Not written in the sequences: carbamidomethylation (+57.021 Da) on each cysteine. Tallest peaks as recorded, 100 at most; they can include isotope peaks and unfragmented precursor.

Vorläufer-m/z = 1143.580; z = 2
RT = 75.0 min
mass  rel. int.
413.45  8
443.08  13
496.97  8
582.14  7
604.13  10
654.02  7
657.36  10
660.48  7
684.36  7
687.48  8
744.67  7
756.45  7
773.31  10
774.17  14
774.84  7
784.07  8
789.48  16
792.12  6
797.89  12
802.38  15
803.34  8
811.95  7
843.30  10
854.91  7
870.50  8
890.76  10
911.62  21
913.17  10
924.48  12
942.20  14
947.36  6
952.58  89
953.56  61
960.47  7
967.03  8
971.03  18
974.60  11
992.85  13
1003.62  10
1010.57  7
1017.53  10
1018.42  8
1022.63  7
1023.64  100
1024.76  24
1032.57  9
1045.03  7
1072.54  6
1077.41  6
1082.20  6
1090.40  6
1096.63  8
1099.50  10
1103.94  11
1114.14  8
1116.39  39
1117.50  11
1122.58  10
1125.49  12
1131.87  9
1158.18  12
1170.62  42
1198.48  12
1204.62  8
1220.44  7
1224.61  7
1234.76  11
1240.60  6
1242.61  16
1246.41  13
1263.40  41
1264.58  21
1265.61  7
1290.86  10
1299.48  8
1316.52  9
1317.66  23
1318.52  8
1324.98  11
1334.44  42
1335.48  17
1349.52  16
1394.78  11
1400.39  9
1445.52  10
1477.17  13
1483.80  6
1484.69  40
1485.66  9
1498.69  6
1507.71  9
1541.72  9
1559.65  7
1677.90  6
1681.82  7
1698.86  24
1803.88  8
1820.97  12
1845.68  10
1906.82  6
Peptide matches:
1) DMDLIDVNEAFAPQFLSVQK[+6.0201] | probable
PTMs: a heavy SILAC label on K20 | Molecular formula: C96[13C]6H158N24O33S | Monoisotopic mass: 2285.1345 Da | Cleavages seen: 7 of 19 | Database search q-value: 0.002
Fragment assignments: 802.38 b7, 803.34 b7 isotope, 952.58 y8, 953.56 y8 isotope, 1017.53 a9, 1023.64 y9, 1024.76 y9 isotope, 1099.50 b10-NH3, 1116.39 b10, 1117.50 b10 isotope, 1170.62 y10, 1224.61 y11-NH3, 1246.41 b11-NH3, 1263.40 b11, 1264.58 b11 isotope, 1316.52 b12-H2O, 1317.66 b12-NH3, 1318.52 b12-NH3 isotope, 1334.44 b12, 1335.48 b12 isotope, 1484.69 y13, 1485.66 y13 isotope, 1541.72 b14-H2O, 1559.65 b14, 1681.82 y15-NH3, 1698.86 y15, 1906.82 b17

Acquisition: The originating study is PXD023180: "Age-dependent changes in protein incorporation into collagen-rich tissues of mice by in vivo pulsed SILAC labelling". Sample species: Mus musculus. The sample: treatment: pulsed SILAC heavy lysine diet. Proteins were subjected to digestion with trypsin. The experiment used CID for fragmentation. Fragments were measured at unit resolution, so match them within 0.5 m/z.